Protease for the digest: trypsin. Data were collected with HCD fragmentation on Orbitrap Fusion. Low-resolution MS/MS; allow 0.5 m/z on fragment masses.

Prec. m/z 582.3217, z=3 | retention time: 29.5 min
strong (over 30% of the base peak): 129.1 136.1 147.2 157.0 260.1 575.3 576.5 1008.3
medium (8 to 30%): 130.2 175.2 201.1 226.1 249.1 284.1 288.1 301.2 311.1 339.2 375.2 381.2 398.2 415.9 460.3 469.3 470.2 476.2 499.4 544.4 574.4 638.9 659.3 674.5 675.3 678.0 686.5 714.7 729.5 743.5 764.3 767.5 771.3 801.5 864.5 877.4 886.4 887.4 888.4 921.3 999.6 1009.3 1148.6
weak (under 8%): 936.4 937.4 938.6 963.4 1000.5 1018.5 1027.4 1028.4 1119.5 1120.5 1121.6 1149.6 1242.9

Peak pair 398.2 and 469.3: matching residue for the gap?
Here the gap is 71.1, a match for alanine (A) with its residue mass of 71.0.

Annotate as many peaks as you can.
{"129.1": "y1-H2O", "260.1": "y2", "575.3": "y10^2+", "147.2": "y1", "674.5": "y12^2+", "574.4": "y5", "767.5": "y13^2+", "743.5": "b13^2+", "1148.6": "y10", "469.3": "b4", "801.5": "y7", "398.2": "b3", "375.2": "y3", "638.9": "y11^2+", "381.2": "b3-NH3", "938.6": "y8", "1149.6": "y10 13C"}

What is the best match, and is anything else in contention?
1) NPWAKPLHQVQADLK: 99%

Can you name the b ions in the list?
b3, b4 and b13.